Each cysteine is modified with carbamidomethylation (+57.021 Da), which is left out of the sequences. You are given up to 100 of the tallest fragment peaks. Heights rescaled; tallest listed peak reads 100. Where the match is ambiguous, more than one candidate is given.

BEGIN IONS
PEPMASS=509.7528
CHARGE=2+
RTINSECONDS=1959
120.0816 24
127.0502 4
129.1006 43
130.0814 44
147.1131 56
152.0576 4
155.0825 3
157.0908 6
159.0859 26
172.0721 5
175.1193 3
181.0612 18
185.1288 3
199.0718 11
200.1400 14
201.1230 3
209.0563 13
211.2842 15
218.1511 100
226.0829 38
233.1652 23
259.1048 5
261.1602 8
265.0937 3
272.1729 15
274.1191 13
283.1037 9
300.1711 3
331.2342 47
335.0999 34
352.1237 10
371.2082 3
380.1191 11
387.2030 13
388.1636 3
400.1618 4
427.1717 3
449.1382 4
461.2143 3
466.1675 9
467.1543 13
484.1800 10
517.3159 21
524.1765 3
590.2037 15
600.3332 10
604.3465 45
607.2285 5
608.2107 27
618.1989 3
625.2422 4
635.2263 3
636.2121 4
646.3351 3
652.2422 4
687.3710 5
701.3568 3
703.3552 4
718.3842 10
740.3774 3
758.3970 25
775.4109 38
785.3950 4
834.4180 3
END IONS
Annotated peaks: 218.15 = y2, 147.11 = y1, 331.23 = y3, 604.35 = y5, 775.41 = y7, 226.08 = b2-H2O, 517.32 = y4, 200.14 = y2-H2O, 274.12 = internal-SW, 387.20 = internal-SWL, 718.38 = y6, 484.18 = b5-H2O, 283.10 = b3-H2O, 259.10 = internal-GNS, 172.07 = internal-NG, 185.13 = internal-LA, 300.17 = internal-WL, 701.36 = y6-NH3, 371.21 = internal-WLA, 201.12 = y2-NH3, 388.16 = internal-NSW
First choice: ENGNSWLAK
Estimated probability: 99%
Calculated monoisotopic mass: 1017.4880 Da; Intensity explained: 48%; Bonds covered: 7 of 8; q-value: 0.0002; Protein: Outer membrane protein assembly factor BamD (comL, Q57C87); Residues: 269-277; Observed mass: 1017.491 Da; Residues the ladder does not order: E1-N2

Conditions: Taxon: Brucella abortus. Experimental condition: strain: 104-M; material: cells. Enzyme used for proteolysis: trypsin. Source instrument: Q Exactive.